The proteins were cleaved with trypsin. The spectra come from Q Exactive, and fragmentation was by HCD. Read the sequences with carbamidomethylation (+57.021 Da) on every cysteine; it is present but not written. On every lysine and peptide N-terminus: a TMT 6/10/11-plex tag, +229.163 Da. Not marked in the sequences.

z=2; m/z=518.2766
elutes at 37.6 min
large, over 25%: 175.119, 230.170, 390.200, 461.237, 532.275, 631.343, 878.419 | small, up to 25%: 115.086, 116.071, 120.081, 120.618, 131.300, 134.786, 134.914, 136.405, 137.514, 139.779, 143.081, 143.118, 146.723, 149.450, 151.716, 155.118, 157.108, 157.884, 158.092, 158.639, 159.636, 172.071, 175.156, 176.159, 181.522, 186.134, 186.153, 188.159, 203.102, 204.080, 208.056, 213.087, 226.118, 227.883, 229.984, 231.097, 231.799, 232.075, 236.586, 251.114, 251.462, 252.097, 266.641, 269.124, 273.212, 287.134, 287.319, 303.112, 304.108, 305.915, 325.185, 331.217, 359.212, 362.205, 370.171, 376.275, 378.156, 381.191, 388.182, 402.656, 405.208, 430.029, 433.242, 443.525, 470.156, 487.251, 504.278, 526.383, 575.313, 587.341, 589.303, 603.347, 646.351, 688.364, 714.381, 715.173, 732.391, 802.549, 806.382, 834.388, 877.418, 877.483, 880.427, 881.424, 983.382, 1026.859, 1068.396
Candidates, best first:
- CAAVTER (0.99)
Elemental formula: C39[13C]4H75N12[15N]O14S
Monoisotopic mass: 1034.5382 Da
Share of listed intensity explained: 63%
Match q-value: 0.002
Neutral mass: 1034.539 Da
What each peak is:
  115.086 internal-AA-CO
  143.081 internal-AA
  157.108 y1-H2O
  158.092 y1-NH3
  175.119 y1
  203.102 internal-TE-CO
  213.087 internal-TE-H2O
  230.170 intact tag
  231.097 internal-TE
  287.134 y2-NH3
  362.205 a1
  388.182 y3-NH3
  390.200 b1
  405.208 y3
  433.242 a2
  461.237 b2
  487.251 y4-NH3
  504.278 y4
  532.275 b3
  575.313 y5
  603.347 a4
  631.343 b4
  646.351 y6
  714.381 b5-H2O
  732.391 b5